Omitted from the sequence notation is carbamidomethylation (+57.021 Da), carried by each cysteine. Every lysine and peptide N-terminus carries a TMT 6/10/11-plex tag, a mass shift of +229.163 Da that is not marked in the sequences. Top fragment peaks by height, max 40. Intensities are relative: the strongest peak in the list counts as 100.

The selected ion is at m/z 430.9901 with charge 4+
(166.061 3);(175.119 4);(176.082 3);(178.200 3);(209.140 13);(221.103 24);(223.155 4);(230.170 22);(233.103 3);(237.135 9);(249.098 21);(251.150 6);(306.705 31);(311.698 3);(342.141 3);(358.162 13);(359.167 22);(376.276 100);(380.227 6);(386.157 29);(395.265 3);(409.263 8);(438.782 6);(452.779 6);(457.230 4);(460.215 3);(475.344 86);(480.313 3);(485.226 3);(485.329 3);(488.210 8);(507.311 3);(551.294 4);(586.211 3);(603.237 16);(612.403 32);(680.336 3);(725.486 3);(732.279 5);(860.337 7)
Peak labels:
230.170,cleaved tag
409.263,b3^2
452.779,b4^2
551.294,y4
175.119,y1
680.336,y5
Possible identities:
  KTESHEQTFR - strong
PTMs: only the fixed ones
Theoretical neutral mass: 1719.9310 Da
Precursor error: +0.2 ppm
Intensity explained: 9%
Backbone bonds with an ion: 5 of 9
Protein match: Factor VII-activating protease (Habp2, Q8K0D2)
Species: Mus musculus
Order taken from the database: K1-E3, Q7-F9

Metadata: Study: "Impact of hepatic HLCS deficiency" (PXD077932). Origin (species): Mus musculus. Sample conditions: run type: fraction series; material: liver; genotype: Hlcs floxed; time: 24 h fasted; tmt mix: eGFP-injected control and iCre-injected Hlcs liver knockout; fraction: 1. Peptides were generated by digestion with trypsin. Instrument used: Orbitrap Fusion Lumos. Fragmentation used: HCD.